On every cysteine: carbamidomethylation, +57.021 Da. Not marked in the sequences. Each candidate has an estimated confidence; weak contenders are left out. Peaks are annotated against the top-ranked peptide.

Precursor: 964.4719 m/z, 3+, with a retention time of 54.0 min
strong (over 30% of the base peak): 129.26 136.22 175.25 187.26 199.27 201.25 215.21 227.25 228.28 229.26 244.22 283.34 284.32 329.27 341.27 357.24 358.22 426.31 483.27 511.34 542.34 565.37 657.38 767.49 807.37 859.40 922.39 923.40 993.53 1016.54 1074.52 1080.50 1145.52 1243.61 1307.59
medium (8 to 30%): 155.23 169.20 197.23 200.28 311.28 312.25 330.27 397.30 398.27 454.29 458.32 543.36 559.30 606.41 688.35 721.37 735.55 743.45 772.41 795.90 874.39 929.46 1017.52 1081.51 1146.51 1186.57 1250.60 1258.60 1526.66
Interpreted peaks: 136.22 is Y immonium, 175.25 is y1, 215.21 is a2, 565.37 is b10^2+, 767.49 is y13^2+, 795.90 is y14^2+, 874.39 is b16^2+, 929.46 is y8, 1016.54 is y9 or b9, 1145.52 is y10, 1146.51 is y10 isotope, 1186.57 is b11, 1258.60 is y11
Rank 1: EIADHMGVYLGDGQFIESPRTGETIR [favoured]; IDQLSSDVQTLNAKVDQLSNDVNAM(ox)R isolated at M+1 [outside chance]
More than one sequence is compatible with the scan.
Precursor neutral mass: 2890.394 Da

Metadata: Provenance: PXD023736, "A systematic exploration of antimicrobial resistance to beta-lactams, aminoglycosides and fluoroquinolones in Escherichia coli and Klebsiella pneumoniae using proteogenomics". Organism of origin: Escherichia coli. Recorded for this sample: material: cell pellet; medium: Mueller-Hinton II broth; time: overnight culture. Digestion: trypsin. Fragmentation: HCD; instrument: Orbitrap Fusion Lumos. Fragments were measured at unit resolution, so match them within 0.5 m/z.